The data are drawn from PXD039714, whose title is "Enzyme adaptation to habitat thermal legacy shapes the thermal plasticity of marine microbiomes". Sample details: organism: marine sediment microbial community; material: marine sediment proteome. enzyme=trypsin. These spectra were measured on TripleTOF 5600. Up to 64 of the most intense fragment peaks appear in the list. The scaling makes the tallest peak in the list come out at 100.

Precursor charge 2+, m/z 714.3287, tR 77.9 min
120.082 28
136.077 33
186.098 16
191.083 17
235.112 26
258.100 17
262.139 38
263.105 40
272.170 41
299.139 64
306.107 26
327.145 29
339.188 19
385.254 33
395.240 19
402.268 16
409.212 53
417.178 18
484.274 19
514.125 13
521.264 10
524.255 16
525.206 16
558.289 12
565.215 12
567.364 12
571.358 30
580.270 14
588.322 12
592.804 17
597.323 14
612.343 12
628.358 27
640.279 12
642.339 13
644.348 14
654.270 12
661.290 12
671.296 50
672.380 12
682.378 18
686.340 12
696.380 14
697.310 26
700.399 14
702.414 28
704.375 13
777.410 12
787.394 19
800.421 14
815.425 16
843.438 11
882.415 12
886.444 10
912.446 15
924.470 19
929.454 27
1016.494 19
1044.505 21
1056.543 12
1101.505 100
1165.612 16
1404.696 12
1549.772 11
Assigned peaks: 272.17 -> y2 +PR, 385.25 -> y3 +L, 571.36 -> y5 +SV, 700.40 -> y6 +E, 815.43 -> y7 +D, 929.45 -> y8 +N, 1044.51 -> y9 +D, 1101.51 -> y10 +G, 682.38 -> y6-H2O, 912.45 -> y8-NH3, 299.14 -> a2, 136.08 -> immonium Y
Candidates:
* YYGDNDESVLPR (99%)
Modified residues: none
Elemental formula: C62H90N16O23
Monoisotopic mass: 1426.6365 Da
Precursor error: +4.5 ppm
Share of listed intensity explained: 30%
Cleavages seen: 8 of 11
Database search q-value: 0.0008
Observed mass: 1426.643 Da